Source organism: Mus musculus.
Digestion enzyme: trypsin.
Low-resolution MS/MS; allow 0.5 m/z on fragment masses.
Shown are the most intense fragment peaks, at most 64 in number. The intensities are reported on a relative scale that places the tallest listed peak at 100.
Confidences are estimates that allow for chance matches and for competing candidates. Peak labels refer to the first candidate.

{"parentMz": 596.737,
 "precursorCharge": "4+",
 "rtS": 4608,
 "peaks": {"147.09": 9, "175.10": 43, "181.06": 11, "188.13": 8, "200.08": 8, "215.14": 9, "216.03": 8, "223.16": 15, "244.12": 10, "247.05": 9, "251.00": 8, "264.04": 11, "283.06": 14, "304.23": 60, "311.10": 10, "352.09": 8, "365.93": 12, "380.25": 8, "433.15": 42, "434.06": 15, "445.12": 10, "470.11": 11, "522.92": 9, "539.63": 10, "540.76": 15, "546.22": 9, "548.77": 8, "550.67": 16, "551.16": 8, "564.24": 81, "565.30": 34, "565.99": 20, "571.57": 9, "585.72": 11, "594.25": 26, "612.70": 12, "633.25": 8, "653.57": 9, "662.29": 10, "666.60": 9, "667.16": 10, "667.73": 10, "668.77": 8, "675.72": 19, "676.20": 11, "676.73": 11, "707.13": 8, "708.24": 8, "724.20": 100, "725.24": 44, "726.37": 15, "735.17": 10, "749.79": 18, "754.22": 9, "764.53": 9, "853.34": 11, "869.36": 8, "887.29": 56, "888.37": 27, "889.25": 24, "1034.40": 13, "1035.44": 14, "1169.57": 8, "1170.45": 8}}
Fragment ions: 175.10 y1, 304.23 y2, 433.15 y3, 564.24 y4, 724.20 y5, 887.29 y6, 1034.40 y7, 215.14 b2, 352.09 b3, 853.34 b7, 550.67 b9 2+, 594.25 b10 2+, 675.72 b11 2+, 749.79 b12 2+, 546.22 y4-H2O, 869.36 y6-H2O, 1169.57 b10-H2O, 1170.45 b10-NH3, 434.06 y3 iso1, 565.30 y4 iso1, 725.24 y5 iso1
Peptide candidates: {"VN(deam)HKEEDSC(cam)SYFYC(cam)MEER": "strong"}
Mods: deamidation on N2, carbamidomethylation on C9 and carbamidomethylation on C14
Theoretical neutral mass: 2382.9191 Da
Matched intensity: 57%
Backbone bonds with an ion: 12 of 17
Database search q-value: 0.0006
Protein: Murinoglobulin-1 (Mug1, P28665)
Position in protein: 413-430
Taxon: Mus musculus
Precursor neutral mass: 2382.919 Da
Order taken from the database: V1-N2, K4-D7, S8-C9